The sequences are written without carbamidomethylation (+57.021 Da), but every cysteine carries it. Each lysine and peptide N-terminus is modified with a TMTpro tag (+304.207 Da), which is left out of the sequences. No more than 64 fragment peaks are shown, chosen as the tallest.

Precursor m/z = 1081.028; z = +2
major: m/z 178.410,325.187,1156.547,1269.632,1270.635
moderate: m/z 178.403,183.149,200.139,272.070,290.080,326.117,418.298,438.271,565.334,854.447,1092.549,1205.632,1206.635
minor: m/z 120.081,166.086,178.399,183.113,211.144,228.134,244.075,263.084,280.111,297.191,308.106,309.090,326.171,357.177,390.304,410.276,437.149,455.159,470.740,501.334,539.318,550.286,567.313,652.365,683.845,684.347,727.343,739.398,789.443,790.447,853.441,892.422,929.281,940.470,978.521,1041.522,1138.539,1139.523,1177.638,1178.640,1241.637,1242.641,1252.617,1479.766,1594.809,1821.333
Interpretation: LM(ox)SSNSTDLPLNIECF
Assignment confidence: confident
Other candidates: none close
PTMs: oxidation on M2; Formula: C86[13C]7H150N20[15N]2O32S2; Calculated mass: 2160.0403 Da; Intensity explained: 61%; Backbone bonds with an ion: 13 of 15; From protein: Heat shock protein 105 kDa (HSPH1, Q92598); Location: 276-291; Peptide ends: one end was not made by the enzyme; Order not fixed by the main ion series: P10-L11, N12-I13
Fragment annotation:
| m/z | ion |
|---|---|
| 325.187 | int PLN |
| 1156.547 | b8+ |
| 1270.635 | b9+ isotope |
| 1269.632 | b9+ |
| 1092.549 | b8-CH4SO+ |
| 326.117 | y2+ |
| 1206.635 | b9-CH4SO+ isotope |
| 438.271 | int LPLN |
| 1205.632 | b9-CH4SO+ |
| 418.298 | b1+ |
| 565.334 | b2+ |
| 892.422 | y7+ |
| 853.441 | b5+ |
| 567.313 | int PLNIE |
| 308.106 | y2-H2O+ |
| 1242.641 | a9+ isotope |
| 357.177 | int NIE |
| 652.365 | b3+ |
| 120.081 | F immonium |
| 739.398 | b4+ |
| 166.086 | y1+ |
| 1241.637 | a9+ |
| 940.470 | b6+ |
| 437.149 | y3-H2O+ |
| 727.343 | int PLNIEC |
| 326.171 | int DLP |
| 455.159 | y3+ |
| 390.304 | a1+ |
| 789.443 | b5-CH4SO+ |
| 1041.522 | b7+ |
| 1139.523 | b8-NH3+ |
| 1138.539 | b8-H2O+ |
| 501.334 | b2-CH4SO+ |
| 1479.766 | b11+ |

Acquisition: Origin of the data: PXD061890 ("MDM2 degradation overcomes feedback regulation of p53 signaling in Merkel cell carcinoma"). Sample: Homo sapiens. The proteins had been digested by trypsin. Fragmentation by HCD; spectra measured on Orbitrap Fusion Lumos.